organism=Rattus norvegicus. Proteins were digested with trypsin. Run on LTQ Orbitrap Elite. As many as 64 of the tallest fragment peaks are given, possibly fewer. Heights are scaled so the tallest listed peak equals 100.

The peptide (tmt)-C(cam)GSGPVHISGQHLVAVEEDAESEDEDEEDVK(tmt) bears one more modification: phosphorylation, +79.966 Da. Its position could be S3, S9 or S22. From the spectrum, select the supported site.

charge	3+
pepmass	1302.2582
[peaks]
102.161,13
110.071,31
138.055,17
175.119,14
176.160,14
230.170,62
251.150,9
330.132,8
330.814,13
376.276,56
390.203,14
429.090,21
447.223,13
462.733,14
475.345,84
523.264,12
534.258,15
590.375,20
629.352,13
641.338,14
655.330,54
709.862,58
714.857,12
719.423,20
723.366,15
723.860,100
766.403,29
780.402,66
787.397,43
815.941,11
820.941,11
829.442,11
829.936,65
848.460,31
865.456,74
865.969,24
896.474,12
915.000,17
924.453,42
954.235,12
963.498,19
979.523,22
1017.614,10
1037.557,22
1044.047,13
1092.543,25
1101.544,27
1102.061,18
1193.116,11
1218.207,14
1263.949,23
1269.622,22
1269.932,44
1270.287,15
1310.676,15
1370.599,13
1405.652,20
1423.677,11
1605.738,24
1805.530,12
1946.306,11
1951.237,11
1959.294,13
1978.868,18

Take b12(2+) at 723.860, b13(2+) at 780.402 and b15(2+) at 865.456: this evidence fits S22 and not S9. The ions b12(2+) at 723.860, b13(2+) at 780.402 and b15(2+) at 865.456 fit S22 and not S3. The modification is located at S22, i.e. (tmt)-C(cam)GSGPVHISGQHLVAVEEDAES(ph)EDEDEEDVK(tmt).

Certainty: almost certain
Fragment matches:
- 110.071: immonium H
- 230.170: whole tag
- 251.150: int HI
- 376.276: y1
- 390.203: b1
- 447.223: b2
- 462.733: b7(2+)
- 475.345: y2
- 534.258: b3
- 590.375: y3
- 655.330: b11(2+)
- 714.857: b12-H2O(2+)
- 719.423: y4
- 723.860: b12(2+)
- 780.402: b13(2+)
- 787.397: b6
- 820.941: b14-H2O(2+)
- 829.936: b14(2+)
- 848.460: y5
- 865.456: b15(2+)
- 915.000: b16(2+)
- 924.453: b7
- 963.498: y6
- 979.523: b17(2+)
- 1037.557: b8
- 1044.047: b18(2+)
- 1092.543: y7
- 1101.544: b19(2+)